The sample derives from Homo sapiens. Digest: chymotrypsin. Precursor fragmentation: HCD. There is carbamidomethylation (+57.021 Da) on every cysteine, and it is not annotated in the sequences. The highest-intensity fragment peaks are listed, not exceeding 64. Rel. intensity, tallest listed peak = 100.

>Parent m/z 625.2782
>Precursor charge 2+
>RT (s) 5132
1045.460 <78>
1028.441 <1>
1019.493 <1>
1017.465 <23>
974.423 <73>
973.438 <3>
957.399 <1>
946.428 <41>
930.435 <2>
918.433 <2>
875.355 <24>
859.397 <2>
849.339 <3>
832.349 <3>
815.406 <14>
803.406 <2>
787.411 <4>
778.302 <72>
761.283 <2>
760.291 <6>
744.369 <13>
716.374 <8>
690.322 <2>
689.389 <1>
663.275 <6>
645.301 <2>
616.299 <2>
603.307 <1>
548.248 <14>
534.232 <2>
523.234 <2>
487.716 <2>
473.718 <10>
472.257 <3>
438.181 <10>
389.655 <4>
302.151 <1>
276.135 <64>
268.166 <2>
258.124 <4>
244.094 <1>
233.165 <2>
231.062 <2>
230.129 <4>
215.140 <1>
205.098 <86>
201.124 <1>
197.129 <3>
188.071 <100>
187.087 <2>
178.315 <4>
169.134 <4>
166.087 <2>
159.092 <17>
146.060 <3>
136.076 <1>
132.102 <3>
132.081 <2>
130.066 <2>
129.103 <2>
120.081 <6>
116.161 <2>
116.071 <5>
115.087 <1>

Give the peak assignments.
205.098 [y1] | 276.135 [y2] | 472.257 [y4] | 1019.493 [y8] | 231.062 [b2] | 534.232 [b4] | 663.275 [b5] | 778.302 [b6] | 389.655 [b6++] | 875.355 [b7] | 438.181 [b7++] | 974.423 [b8] | 487.716 [b8++] | 1045.460 [b9] | 523.234 [b9++] | 187.087 [y1-H2O] | 258.124 [y2-H2O] | 760.291 [b6-H2O] | 957.399 [b8-NH3] | 1028.441 [b9-NH3] | 946.428 [a8] | 1017.465 [a9] | 169.134 [internal PV-CO] | 197.129 [internal PV] | 268.166 [internal PVA] | 548.248 [internal DFRE] | 120.081 [immonium F] | 159.092 [immonium W]

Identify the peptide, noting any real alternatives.
DDFREDPVAW
How sure: 99%
Lower-ranked matches: none

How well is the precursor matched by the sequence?
Referenced to the computed m/z of 625.2778, the error is +0.6 ppm.

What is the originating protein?
Sushi domain-containing protein 2 (SUSD2, Q9UGT4), residues 279 to 288.